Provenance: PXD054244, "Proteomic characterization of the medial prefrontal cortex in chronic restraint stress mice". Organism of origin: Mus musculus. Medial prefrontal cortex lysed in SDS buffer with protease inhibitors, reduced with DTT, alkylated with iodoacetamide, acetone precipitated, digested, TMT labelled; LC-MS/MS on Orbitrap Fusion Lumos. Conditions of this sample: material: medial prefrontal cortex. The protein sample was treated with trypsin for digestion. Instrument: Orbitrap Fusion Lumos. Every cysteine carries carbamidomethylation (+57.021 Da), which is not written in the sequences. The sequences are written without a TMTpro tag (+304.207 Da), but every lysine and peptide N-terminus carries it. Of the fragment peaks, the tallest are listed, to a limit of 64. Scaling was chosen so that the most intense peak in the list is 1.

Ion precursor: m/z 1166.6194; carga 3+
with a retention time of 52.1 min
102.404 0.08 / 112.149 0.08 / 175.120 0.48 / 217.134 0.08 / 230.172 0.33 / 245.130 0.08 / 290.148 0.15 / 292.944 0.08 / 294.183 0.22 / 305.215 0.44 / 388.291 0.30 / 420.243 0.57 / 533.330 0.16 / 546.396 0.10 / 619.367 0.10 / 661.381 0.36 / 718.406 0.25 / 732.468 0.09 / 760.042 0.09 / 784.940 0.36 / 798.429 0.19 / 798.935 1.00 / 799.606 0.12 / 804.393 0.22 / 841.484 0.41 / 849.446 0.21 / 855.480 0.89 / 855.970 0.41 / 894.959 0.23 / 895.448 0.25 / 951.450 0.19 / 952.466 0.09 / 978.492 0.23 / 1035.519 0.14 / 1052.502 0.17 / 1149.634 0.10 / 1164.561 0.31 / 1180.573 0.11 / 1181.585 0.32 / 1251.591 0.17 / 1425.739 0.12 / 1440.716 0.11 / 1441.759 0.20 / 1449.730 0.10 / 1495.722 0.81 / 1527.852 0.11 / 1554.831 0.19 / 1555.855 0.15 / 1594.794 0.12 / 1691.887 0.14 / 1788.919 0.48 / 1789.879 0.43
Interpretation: DLQGMEGEKLPPVPFAQTFGTNLEDR
Probability: 99%
Could also be: none found
Chemical formula: C143[13C]14H247N35[15N]4O48S | Precursor error: +5.9 ppm | Intensity explained: 62% | Source protein: Microtubule-associated protein 2 (Map2, P20357) | Species: Mus musculus
Fragment matches: 175.120 -> y1; 217.134 -> internal PF-CO; 245.130 -> internal PF; 290.148 -> y2; 294.183 -> internal PPV; 305.215 -> tag ion; 420.243 -> b1; 533.330 -> b2; 546.396 -> internal KL; 661.381 -> b3; 718.406 -> b4; 798.935 -> b9²⁺; 804.393 -> y7; 849.446 -> b5; 855.480 -> b10²⁺; 894.959 -> y16²⁺; 951.450 -> y8; 978.492 -> b6; 1035.519 -> b7; 1052.502 -> y9; 1164.561 -> b8; 1180.573 -> y10; 1251.591 -> y11; 1495.722 -> y13; 1594.794 -> y14; 1788.919 -> y16